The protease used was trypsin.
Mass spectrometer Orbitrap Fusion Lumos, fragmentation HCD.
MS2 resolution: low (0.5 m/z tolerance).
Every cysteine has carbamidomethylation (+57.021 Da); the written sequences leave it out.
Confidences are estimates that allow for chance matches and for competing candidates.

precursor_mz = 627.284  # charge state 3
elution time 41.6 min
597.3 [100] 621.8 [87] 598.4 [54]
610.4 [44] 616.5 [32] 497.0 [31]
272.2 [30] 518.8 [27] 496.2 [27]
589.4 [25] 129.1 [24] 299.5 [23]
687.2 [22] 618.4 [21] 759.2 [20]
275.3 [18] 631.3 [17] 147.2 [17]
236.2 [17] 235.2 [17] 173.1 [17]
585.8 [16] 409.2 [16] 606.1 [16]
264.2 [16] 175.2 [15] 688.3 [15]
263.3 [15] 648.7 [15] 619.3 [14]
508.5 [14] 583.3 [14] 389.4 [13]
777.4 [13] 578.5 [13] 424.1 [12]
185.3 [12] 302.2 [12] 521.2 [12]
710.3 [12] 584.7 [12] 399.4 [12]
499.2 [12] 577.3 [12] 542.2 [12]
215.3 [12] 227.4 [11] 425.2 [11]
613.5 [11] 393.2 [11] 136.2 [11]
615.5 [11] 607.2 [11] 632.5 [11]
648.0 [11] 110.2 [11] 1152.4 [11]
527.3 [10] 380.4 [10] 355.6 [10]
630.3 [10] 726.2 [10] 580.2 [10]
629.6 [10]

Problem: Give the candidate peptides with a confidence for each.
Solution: DGEADHTLEDSITSHPR
Estimated probability: 0.99
Next best: none in contention

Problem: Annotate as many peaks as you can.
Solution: 110.2 -> imm H, 173.1 -> b2, 175.2 -> y1, 272.2 -> y2, 302.2 -> b3, 399.4 -> y7^2+, 409.2 -> y3, 496.2 -> y4, 521.2 -> y9^2+, 542.2 -> b10^2+, 585.8 -> b11^2+, 597.3 -> y5, 710.3 -> y6, 726.2 -> b7, 1152.4 -> b11-18

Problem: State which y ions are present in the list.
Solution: y1, y2, y3, y4, y5, y6, y7 and y9.

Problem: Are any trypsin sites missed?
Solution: No missed sites.

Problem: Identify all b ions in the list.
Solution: b2, b3, b7, b10 and b11.

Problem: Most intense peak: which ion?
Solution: m/z 597.3 = y5; the last 5 residues (TSHPR), charge 1+.